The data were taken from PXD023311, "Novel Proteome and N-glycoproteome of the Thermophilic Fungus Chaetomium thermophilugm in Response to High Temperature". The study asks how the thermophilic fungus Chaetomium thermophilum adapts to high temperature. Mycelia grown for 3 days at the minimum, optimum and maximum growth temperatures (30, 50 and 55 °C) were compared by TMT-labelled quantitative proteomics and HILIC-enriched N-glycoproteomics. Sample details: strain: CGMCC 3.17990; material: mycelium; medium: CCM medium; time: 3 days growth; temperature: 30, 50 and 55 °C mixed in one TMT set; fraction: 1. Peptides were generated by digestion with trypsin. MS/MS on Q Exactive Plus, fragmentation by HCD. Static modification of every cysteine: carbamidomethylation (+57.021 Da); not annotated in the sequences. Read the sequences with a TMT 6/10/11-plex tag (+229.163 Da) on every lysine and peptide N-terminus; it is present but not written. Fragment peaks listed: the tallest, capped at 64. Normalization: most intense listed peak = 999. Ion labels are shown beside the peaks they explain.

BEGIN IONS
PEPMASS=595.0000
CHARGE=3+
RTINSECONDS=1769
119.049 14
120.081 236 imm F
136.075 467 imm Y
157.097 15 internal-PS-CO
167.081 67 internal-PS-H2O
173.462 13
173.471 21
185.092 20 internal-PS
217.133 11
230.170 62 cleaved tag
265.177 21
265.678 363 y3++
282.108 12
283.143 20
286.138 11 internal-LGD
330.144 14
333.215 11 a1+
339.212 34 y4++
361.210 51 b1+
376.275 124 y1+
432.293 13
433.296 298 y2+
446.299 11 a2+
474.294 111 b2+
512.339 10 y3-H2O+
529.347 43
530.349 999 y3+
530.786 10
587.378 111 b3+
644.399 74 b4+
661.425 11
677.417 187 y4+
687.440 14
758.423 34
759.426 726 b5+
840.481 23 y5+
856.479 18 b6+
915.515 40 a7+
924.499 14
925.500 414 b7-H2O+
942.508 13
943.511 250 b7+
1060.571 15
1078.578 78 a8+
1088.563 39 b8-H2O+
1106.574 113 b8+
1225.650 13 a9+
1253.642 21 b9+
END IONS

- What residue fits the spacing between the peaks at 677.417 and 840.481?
  The residue matching the gap of 163.064 is tyrosine (Y), residue mass 163.063.

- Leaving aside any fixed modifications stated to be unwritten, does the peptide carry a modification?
  No.

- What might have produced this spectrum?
  MILGDPSYFPGK (99%)

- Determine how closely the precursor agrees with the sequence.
  m/z calculated: 595.0003. Resulting error: -0.6 ppm.

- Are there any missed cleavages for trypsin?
  No missed sites.

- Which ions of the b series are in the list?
  b1, b2, b3, b4, b5, b6, b7, b8 and b9.